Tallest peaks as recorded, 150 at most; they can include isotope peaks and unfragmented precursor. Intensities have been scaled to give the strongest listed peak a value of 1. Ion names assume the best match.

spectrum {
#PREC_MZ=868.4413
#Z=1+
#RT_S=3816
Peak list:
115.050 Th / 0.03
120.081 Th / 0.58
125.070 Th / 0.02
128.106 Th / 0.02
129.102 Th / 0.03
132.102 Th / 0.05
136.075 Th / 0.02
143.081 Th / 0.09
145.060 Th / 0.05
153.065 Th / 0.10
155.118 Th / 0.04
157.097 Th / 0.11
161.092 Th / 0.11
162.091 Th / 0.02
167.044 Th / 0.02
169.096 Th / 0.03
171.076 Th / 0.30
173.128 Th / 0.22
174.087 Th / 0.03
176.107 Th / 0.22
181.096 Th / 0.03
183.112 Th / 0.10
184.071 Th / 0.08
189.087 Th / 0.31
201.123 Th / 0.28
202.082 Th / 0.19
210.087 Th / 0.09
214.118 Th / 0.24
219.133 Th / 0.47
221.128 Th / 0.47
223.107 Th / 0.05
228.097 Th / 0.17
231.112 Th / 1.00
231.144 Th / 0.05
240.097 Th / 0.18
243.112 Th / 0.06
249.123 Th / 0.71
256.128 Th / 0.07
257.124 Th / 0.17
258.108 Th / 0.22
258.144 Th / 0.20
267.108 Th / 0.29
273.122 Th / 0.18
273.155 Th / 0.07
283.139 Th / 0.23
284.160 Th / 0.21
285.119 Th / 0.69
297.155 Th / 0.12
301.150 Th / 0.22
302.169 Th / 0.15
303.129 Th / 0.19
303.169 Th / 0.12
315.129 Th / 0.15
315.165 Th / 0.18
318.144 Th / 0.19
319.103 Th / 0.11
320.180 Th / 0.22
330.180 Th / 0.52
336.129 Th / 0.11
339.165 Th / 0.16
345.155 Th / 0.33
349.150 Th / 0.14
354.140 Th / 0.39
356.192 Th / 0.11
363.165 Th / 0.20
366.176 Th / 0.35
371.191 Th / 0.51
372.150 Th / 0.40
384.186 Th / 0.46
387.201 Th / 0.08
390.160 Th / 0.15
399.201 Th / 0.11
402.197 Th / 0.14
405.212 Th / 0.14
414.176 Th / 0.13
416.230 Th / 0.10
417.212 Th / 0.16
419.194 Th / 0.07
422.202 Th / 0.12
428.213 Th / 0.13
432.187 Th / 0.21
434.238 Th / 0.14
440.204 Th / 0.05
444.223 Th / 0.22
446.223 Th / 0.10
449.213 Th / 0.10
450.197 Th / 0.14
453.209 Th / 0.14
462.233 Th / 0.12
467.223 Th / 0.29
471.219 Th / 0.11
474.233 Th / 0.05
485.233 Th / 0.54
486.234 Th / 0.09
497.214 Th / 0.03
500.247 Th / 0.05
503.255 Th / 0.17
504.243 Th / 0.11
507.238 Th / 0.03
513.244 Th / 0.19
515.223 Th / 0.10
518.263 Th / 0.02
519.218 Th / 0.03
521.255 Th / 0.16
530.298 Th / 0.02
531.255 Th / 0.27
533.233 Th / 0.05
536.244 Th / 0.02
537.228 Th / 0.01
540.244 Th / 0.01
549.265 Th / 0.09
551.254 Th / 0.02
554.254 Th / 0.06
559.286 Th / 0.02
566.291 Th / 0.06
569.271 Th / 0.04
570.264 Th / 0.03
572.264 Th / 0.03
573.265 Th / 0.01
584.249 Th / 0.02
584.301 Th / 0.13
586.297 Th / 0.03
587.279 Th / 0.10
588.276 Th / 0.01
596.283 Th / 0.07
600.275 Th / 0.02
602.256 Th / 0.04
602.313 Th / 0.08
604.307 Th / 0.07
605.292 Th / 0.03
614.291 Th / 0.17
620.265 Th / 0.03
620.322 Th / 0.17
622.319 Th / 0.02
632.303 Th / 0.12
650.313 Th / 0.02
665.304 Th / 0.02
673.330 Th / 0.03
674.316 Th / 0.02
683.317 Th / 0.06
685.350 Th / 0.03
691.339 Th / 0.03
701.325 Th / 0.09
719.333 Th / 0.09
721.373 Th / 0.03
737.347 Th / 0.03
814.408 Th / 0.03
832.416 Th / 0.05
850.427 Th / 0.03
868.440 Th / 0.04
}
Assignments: y1 +L 132.102 | y2 +S 219.133 | y3 +T 320.180 | y6 +GGS 521.255 | y7 +V 620.322 | y8 +T 721.373 | b2 +FT 249.123 | b4 +VG 405.212 | b5 +G 462.233 | b6 +S 549.265 | b7 +T 650.313 | b8 +S 737.347 | y2-H2O 201.123 | y3-H2O 302.169 | y5-H2O 446.223 | y7-H2O 602.313 | b4-H2O 387.201 | b5-H2O 444.223 | b6-H2O 531.255 | b7-H2O 632.303 | b8-H2O 719.333 | a2 221.128 | a5 434.238 | a7 622.319 | parent-H2O 850.427 | parent 868.440 | int(GGS-H2O) 184.071 | int(GGS) 202.082 | int(VGG) 214.118 | int(TVG) 258.144 | int(VGGS) 301.150 | int(GGST) 303.129 | int(TVGG) 315.165 | imm. F 120.081
Peptide: FTVGGSTSL
ID confidence: 99%
PTMs: none
Chemical formula: C38H61N9O14
Share of listed intensity explained: 29%
Cleavages seen: 8 of 8
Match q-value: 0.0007
Protein match: Neurogenic locus notch homolog protein 1 (NOTCH1, P46531)
Residues: 2296-2304
Neutral mass: 867.434 Da
Residues the ladder does not order: none

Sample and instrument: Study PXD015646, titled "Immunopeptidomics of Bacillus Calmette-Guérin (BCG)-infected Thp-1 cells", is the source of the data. Recorded for this sample: organism: Homo sapiens infected with Mycobacterium bovis BCG; strain: THP-1; material: macrophage-like cells (PMA-differentiated); treatment: infection with BCG-GFP; extract: HLA class I-bound peptides (W6/32 immunoprecipitation); fraction: pooled odd HPLC fractions. The experiment did not involve protease digestion of the sample. Tandem mass spectra were obtained on Orbitrap Fusion Lumos.